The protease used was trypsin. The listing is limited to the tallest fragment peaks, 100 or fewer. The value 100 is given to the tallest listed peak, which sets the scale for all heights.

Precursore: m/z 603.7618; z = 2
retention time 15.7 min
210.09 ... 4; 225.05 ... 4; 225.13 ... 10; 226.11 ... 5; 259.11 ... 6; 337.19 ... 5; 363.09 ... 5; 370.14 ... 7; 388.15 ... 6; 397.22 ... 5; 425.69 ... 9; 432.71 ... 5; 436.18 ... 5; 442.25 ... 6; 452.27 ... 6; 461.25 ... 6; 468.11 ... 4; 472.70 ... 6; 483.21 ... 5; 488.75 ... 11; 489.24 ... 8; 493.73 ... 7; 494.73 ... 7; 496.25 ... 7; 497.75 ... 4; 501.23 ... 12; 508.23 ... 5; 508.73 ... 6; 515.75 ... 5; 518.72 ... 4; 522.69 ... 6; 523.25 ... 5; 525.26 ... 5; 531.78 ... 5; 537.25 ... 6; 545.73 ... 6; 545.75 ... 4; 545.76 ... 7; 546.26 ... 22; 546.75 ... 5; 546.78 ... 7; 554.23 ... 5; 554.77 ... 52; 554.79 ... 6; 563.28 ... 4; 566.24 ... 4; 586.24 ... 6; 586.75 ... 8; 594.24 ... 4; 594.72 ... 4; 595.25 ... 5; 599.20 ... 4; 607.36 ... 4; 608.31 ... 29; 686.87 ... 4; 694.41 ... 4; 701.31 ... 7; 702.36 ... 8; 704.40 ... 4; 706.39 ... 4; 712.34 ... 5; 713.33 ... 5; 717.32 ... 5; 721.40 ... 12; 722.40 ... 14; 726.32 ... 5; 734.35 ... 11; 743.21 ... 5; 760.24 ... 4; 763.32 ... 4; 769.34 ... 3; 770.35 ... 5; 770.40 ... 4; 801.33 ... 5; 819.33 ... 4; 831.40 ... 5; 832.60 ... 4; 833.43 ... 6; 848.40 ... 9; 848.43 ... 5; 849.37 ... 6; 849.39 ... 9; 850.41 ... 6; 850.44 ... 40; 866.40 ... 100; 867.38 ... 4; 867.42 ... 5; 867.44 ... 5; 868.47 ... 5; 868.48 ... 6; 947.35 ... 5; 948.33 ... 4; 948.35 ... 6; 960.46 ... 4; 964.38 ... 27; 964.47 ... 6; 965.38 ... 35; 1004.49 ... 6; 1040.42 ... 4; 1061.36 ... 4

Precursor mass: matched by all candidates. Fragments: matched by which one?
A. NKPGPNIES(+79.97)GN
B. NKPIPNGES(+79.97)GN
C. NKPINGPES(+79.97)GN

Choice A (NKPGPNIES(+79.97)GN). Matched b and y fragment ions: 6 for A, 3 for B and 3 for C.

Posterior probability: 99%
Peaks accounted for:
866.40,y9-H3PO4
554.77,precursor-H3PO4²⁺
850.44,b8
608.31,b6
964.38,y9
501.23,y5-H3PO4
721.40,b7
488.75,b10-H3PO4²⁺
388.15,y4-H3PO4
948.35,y9-NH3 iso1
833.43,b8-NH3
397.22,b4
226.11,b2-NH3
947.35,y9-NH3
595.25,precursor-NH3²⁺
497.75,y10-H3PO4²⁺
468.11,y4-H2O
599.20,y5
769.34,y8-H3PO4